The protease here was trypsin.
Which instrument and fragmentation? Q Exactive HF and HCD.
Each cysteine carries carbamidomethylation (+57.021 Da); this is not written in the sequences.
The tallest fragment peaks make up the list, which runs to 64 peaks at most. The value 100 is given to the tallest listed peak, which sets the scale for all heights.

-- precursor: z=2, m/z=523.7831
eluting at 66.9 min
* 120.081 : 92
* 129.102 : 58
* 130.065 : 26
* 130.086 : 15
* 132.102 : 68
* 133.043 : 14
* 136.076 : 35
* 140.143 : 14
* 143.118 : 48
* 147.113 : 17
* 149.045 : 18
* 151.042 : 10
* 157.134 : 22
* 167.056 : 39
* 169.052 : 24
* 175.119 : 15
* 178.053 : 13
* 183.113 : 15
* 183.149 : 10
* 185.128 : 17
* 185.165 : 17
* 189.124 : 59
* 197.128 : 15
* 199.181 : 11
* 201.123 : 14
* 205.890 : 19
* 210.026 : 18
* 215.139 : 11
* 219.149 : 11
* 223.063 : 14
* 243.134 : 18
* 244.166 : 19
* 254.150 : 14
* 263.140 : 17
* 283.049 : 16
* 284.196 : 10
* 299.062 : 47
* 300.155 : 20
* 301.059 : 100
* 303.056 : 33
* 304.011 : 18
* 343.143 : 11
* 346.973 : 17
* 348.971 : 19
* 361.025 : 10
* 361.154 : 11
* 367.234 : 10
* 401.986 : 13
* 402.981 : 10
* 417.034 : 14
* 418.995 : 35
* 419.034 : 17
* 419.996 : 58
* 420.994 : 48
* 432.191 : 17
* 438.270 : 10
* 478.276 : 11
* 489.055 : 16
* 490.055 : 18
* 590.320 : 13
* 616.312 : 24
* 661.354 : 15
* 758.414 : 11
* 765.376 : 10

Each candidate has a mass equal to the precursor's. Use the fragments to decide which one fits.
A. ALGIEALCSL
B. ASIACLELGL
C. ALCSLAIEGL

The answer is C, ALCSLAIEGL. Matched b and y ions per candidate: 2 for A, 3 for B and 5 for C.

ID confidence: firm
Fragment matches: y1 132.102 | Imm-C(cam) 133.043 | a2 157.134 | b2 185.128 | y2 189.124 | y3-H2O 300.155 | b4 432.191 | b6 616.312